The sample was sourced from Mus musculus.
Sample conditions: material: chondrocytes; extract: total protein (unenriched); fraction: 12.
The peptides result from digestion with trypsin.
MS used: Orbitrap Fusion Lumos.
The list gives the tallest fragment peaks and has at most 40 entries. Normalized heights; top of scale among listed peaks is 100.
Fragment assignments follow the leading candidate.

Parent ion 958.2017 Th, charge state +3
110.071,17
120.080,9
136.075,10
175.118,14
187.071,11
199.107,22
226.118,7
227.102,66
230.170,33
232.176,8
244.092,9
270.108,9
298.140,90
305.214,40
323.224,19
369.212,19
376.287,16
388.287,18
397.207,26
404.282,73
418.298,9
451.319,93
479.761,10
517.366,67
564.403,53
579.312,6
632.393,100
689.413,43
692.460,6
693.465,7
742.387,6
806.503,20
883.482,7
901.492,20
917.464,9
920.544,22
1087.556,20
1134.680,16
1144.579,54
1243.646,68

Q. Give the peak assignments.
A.
187.07  internal-GE
199.11  internal-PE-CO
227.10  internal-PE
244.09  internal-GEG
270.11  internal-N[Deamidated]GP
298.14  internal-PEA
305.21  whole tag
376.29  a1
397.21  internal-VPEA
404.28  b1
451.32  y1
517.37  b2
564.40  y2
632.39  b3
689.41  b4
692.46  y3
806.50  y4
883.48  b6-H2O
901.49  b6
920.54  y5
1087.56  b8
1134.68  y7
1144.58  b9
1243.65  b10

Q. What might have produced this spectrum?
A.
1. [TMTpro]-VLN[Deamidated]GPDGEGVPEAVVTLNNQIK[TMTpro] (0.99)

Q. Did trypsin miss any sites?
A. No, none.

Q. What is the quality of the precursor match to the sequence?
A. The error is -0.2 ppm, given a calculated m/z of 958.2019.